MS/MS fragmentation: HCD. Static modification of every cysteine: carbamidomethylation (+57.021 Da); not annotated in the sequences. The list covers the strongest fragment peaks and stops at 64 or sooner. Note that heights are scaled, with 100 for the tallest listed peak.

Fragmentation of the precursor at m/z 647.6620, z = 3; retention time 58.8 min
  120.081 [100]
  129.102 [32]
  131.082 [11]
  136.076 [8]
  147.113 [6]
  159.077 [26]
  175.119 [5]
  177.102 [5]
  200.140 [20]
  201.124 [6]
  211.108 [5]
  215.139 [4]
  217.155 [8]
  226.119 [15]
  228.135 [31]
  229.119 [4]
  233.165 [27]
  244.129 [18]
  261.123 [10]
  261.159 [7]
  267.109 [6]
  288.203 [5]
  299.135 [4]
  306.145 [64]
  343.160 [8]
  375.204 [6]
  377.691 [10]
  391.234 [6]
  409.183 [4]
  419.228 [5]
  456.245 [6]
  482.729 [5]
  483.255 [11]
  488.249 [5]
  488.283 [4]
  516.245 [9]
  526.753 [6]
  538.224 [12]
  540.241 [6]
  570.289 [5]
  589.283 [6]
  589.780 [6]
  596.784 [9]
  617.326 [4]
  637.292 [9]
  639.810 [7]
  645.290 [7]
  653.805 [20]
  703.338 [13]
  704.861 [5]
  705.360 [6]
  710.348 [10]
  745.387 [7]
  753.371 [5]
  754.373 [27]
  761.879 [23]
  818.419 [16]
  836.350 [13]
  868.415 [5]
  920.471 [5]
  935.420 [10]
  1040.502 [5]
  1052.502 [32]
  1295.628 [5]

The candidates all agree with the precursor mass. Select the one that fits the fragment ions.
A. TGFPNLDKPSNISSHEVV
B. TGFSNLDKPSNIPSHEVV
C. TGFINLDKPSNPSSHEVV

C
Matched ions (b and y): 7 for A, 7 for B and 16 for C.

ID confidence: firm
Ion assignments:
imm(F): 120.081
a2: 131.082
b2: 159.077
IN-CO internal: 200.140
LD-CO internal: 201.124
y2: 217.155
IN internal: 228.135
LD internal: 229.119
FI-CO internal: 233.165
DK internal: 244.129
FI internal: 261.159
HE internal: 267.109
PSN internal: 299.135
b3: 306.145
NLD internal: 343.160
FIN internal: 375.204
y7++: 377.691
a4: 391.234
PSSH internal: 409.183
b4: 419.228
INLD internal: 456.245
y4: 483.255
b5-NH3: 516.245
y10++: 526.753
PSSHE internal: 538.224
y5: 570.289
PSSHEV internal: 637.292
y12-NH3++: 639.810
y13++: 704.861
y13++ isotope: 705.360
y14-NH3++: 753.371
y7: 754.373
y14++: 761.879
y15++: 818.419
y8: 868.415
y17++: 920.471
y10: 1052.502
y12: 1295.628